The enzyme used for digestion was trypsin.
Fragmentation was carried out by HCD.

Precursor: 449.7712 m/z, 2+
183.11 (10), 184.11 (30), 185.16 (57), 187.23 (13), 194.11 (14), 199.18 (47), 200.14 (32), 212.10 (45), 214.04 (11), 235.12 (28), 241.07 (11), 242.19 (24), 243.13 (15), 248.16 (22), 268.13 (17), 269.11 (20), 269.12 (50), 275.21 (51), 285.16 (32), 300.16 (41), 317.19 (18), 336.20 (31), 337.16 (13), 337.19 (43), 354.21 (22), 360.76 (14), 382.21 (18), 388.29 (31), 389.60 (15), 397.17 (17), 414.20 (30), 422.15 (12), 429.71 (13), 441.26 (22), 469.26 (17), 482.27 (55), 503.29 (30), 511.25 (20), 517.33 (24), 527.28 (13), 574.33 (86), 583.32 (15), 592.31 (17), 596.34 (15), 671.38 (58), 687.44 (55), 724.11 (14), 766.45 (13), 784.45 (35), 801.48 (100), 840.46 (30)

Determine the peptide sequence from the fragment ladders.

Charge 2+ and m/z 449.7712 put the neutral mass of the precursor at 897.528 Da.

Reading the y ions from the C-terminus, with water plus a proton (19.018) as the start:
y2 275.21: +256.19 = possibly K + K
y3 388.29: +113.08 = L/I
y4 517.33: +129.04 = E
y6 687.44: +170.11 = a gap that fits A + V, or G + L/I (order open)
y7 801.48: +114.04 = N
Gap between the last y ion and the whole peptide (MH+): 97.06 = P

b ladder from the N-terminus, baseline proton = 1.007:
b2 212.10: +211.09 = a gap that fits N + P (order open)
b3 269.12: +57.02 = G
b4 382.21: +113.09 = L/I
b5 511.25: +129.04 = E
Subtracting water and the last b ion from MH+: 369.27 = a gap, not read here

These steps get as far as PNGLEL[gap 256.19], leaving the gaps open. L is written for L/I.

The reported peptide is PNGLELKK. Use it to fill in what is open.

256.19: KK, 256.190 by calculation
The peptide's calculated mass is 897.528 Da.

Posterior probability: 0.99
Interpreted peaks:
ion	m/z
y2+	275.21
y3+	388.29
y4+	517.33
y6+	687.44
y7+	801.48
b2+	212.10
b3+	269.12
b4+	382.21
b5+	511.25
y7-NH3+	784.45
a2+	184.11
a4+	354.21
prec-NH3++	441.26
int. NGL	285.16
int. GLE	300.16
int. NGLE	414.20